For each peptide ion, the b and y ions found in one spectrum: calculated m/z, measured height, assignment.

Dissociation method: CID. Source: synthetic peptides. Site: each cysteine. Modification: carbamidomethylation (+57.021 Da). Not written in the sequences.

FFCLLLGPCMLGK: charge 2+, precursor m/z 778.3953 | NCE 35
{317.218, 1} = y3;
{448.259, 2} = y4;
{455.175, 5} = b3;
{551.312, 3} = y10^2+;
{568.259, 5} = b4;
{631.327, 10} = y11^2+;
{681.343, 28} = b5;
{704.861, 4} = y12^2+;
{705.342, 35} = y6;
{762.364, 100} = y7;
{794.427, 38} = b6;
{851.448, 22} = b7;
{875.448, 34} = y8;
{988.532, 13} = y9;
{1101.616, 6} = y10;
{1108.532, 2} = b9;
{1239.572, 4} = b10;
{1261.646, 4} = y11;
{1352.656, 13} = b11;
{1409.678, 2} = b12

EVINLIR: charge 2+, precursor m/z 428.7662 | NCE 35
{175.119, 27} = y1;
{229.118, 5} = b2;
{258.169, 1} = y4^2+;
{288.203, 45} = y2;
{314.711, 44} = y5^2+;
{342.202, 2} = b3;
{364.245, 1} = y6^2+;
{401.287, 100} = y3;
{515.330, 45} = y4;
{569.329, 2} = b5;
{628.414, 18} = y5;
{682.413, 1} = b6

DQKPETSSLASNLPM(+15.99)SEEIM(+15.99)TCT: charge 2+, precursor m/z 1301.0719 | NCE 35
{528.179, 4} = y4;
{598.283, 2} = b5;
{641.263, 2} = y5;
{686.341, 2} = b13^2+;
{699.331, 2} = b6;
{770.306, 2} = y6;
{786.363, 3} = b7;
{873.395, 2} = b8;
{899.349, 1} = y7;
{986.381, 12} = y8;
{1057.516, 20} = b10;
{1111.004, 4} = b20^2+;
{1133.416, 1} = y9;
{1144.548, 9} = b11;
{1161.527, 7} = b21^2+;
{1179.529, 10} = y21^2+;
{1230.469, 100} = y10;
{1241.543, 12} = b22^2+;
{1243.558, 16} = y22^2+;
{1258.591, 15} = b12;
{1343.553, 14} = y11;
{1371.675, 66} = b13;
{1457.596, 7} = y12;
{1544.628, 17} = y13;
{1615.665, 14} = y14;
{1702.795, 2} = b16;
{1728.749, 2} = y15;
{1815.781, 3} = y16;
{1831.838, 6} = b17;
{1902.813, 2} = y17;
{1960.880, 4} = b18

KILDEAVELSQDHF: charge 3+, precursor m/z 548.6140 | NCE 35
{166.086, 6} = y1;
{300.174, 2} = b5^2+;
{303.145, 5} = y2;
{317.135, 12} = y5^2+;
{335.692, 4} = b6^2+;
{355.270, 5} = b3;
{373.677, 23} = y6^2+;
{385.226, 20} = b7^2+;
{418.172, 24} = y3;
{438.198, 24} = y7^2+;
{449.748, 40} = b8^2+;
{470.297, 6} = b4;
{487.733, 11} = y8^2+;
{506.290, 68} = b9^2+;
{523.251, 2} = y9^2+;
{587.772, 1} = y10^2+;
{599.340, 7} = b5;
{613.835, 15} = b11^2+;
{633.263, 100} = y5;
{645.286, 2} = y11^2+;
{670.377, 53} = b6;
{671.348, 22} = b12^2+;
{701.828, 2} = y12^2+;
{739.878, 27} = b13^2+;
{746.347, 40} = y6;
{758.370, 3} = y13^2+;
{769.445, 36} = b7;
{875.389, 29} = y7;
{898.488, 51} = b8;
{974.458, 2} = y8;
{1011.572, 7} = b9

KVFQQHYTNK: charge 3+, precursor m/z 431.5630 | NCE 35
{147.113, 2} = y1;
{261.156, 1} = y2;
{331.666, 5} = y5^2+;
{362.203, 14} = y3;
{375.239, 1} = b3;
{384.711, 6} = b6^2+;
{395.696, 1} = y6^2+;
{459.725, 2} = y7^2+;
{466.243, 2} = b7^2+;
{503.298, 2} = b4;
{516.767, 4} = b8^2+;
{525.267, 23} = y4;
{533.259, 75} = y8^2+;
{582.793, 100} = y9^2+;
{631.356, 1} = b5;
{662.326, 4} = y5;
{790.384, 2} = y6

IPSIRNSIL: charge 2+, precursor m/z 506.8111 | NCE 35
{211.144, 5} = b2;
{245.186, 3} = y2;
{298.176, 1} = b3;
{384.722, 11} = b7^2+;
{401.743, 2} = y7^2+;
{411.260, 1} = b4;
{441.264, 25} = b8^2+;
{450.269, 100} = y8^2+;
{567.361, 1} = b5;
{602.362, 4} = y5;
{681.404, 2} = b6;
{715.446, 2} = y6;
{768.436, 9} = b7;
{802.478, 17} = y7;
{881.520, 6} = b8;
{899.531, 8} = y8

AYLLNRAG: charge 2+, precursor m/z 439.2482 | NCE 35
{147.076, 4} = y2;
{235.108, 61} = b2;
{303.178, 14} = y3;
{322.198, 21} = y6^2+;
{348.192, 52} = b3;
{366.214, 10} = b6^2+;
{401.732, 41} = b7^2+;
{403.730, 7} = y7^2+;
{417.220, 53} = y4;
{461.276, 17} = b4;
{530.305, 84} = y5;
{575.319, 2} = b5;
{643.389, 100} = y6;
{731.420, 11} = b6

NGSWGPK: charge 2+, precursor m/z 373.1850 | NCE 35
{147.113, 27} = y1;
{172.072, 42} = b2;
{244.166, 31} = y2;
{259.104, 15} = b3;
{287.653, 4} = y5^2+;
{301.187, 100} = y3;
{316.164, 12} = y6^2+;
{445.183, 8} = b4;
{487.266, 88} = y4;
{502.204, 8} = b5;
{574.298, 81} = y5;
{599.257, 8} = b6;
{631.320, 88} = y6

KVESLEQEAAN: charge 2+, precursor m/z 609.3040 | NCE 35
{204.098, 9} = y2;
{275.135, 4} = y3;
{357.213, 6} = b3;
{404.178, 6} = y4;
{407.719, 3} = b7^2+;
{444.245, 6} = b4;
{472.240, 3} = b8^2+;
{507.759, 27} = b9^2+;
{532.236, 34} = y5;
{543.277, 48} = b10^2+;
{557.329, 36} = b5;
{661.279, 17} = y6;
{686.372, 26} = b6;
{774.363, 5} = y7;
{814.430, 16} = b7;
{861.395, 14} = y8;
{943.473, 18} = b8;
{990.437, 5} = y9;
{1014.510, 38} = b9;
{1085.547, 100} = b10